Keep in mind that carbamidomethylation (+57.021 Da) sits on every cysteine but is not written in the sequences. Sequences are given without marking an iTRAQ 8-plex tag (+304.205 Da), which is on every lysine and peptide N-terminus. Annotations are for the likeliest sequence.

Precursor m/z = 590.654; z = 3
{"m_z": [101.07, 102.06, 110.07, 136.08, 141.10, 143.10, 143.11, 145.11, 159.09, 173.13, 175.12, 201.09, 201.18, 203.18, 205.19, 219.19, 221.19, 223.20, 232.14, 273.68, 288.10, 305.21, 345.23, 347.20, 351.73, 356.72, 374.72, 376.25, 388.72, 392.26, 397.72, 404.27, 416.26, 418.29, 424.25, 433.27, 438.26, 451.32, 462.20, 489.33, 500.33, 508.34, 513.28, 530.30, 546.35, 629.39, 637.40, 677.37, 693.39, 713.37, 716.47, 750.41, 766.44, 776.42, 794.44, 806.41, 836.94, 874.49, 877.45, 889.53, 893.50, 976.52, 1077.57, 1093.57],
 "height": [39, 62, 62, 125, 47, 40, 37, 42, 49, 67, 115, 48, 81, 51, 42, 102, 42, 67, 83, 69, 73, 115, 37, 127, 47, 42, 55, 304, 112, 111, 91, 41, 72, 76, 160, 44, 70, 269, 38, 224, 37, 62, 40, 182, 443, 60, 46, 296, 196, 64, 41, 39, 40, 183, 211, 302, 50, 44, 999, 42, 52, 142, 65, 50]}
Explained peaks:
175.12  y1+
232.14  y2+
345.23  y3+
416.26  y4+
530.30  y5+
677.37  y6+
806.41  y7+
877.45  y8+
976.52  y9+
1077.57  y10+
376.25  b1+
489.33  b2+
546.35  b3+
693.39  b4+
794.44  b5+
893.50  b6+
1093.57  b8+
513.28  y5-NH3+
629.39  b4-CH4SO+
776.42  b5-H2O+
766.44  a5+
201.09  int(AE)
462.20  int(AEFN)
102.06  imm. E
305.21  intact tag
Peptide matches:
1. ALGM[Oxidation]TVAEFNALGR | 0.99
Modified residues: oxidation on M4
Formula: C70[13C]7H128N21[15N]O23S
Monoisotopic mass: 1768.9449 Da
Intensity explained: 62%
Protein match: DUF4168 domain-containing protein (PTTT1_LOCUS4882, A0A8J9SEI0)
Species: Phaeodactylum tricornutum
Precursor neutral mass: 1768.940 Da

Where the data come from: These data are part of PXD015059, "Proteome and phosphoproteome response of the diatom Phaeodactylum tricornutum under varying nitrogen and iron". Species sampled: Phaeodactylum tricornutum. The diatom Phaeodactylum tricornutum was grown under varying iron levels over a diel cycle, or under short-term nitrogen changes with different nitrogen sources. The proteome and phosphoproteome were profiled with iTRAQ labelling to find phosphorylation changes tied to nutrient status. The sample: material: cells. Proteins were digested with trypsin. Acquisition was done on LTQ Orbitrap Velos.